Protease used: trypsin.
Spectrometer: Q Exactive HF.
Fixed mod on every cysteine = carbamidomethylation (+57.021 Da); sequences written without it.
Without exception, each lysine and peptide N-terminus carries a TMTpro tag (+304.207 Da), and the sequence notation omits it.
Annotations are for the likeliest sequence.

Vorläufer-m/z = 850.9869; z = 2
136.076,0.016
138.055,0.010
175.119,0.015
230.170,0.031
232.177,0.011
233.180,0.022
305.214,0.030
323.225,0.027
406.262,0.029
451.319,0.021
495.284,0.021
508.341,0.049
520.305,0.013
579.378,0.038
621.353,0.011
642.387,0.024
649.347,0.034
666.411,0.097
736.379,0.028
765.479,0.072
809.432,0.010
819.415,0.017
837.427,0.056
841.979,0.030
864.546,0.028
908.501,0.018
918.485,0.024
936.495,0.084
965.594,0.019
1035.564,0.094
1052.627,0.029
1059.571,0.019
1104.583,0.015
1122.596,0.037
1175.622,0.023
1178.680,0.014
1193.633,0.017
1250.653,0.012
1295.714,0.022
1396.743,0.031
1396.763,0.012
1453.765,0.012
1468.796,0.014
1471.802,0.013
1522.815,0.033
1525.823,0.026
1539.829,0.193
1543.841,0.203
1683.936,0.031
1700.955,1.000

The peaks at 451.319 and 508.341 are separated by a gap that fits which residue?
A difference of 57.022 is observed; it matches glycine (G), residue mass 57.021.

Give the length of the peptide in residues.
Peptide length = 11 residues.

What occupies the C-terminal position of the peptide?
It is lysine (K).

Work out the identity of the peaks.
intact tag = 305.214 | b1+ = 406.262 | y1+ = 451.319 | y2+ = 508.341 | b2+ = 520.305 | y3+ = 579.378 | a3+ = 621.353 | b3+ = 649.347 | y4+ = 666.411 | b4+ = 736.379 | y5+ = 765.479 | a5+ = 809.432 | b5-H2O+ = 819.415 | b5+ = 837.427 | parent-H2O++ = 841.979 | y6+ = 864.546 | a6+ = 908.501 | b6-H2O+ = 918.485 | b6+ = 936.495 | y7+ = 965.594 | b7+ = 1035.564 | y8+ = 1052.627 | b8-H2O+ = 1104.583 | b8+ = 1122.596 | b9-H2O+ = 1175.622 | b9+ = 1193.633 | b10+ = 1250.653 | y10+ = 1295.714 | parent+ = 1700.955

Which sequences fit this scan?
TNESTVVSAGK
Match confidence: 99%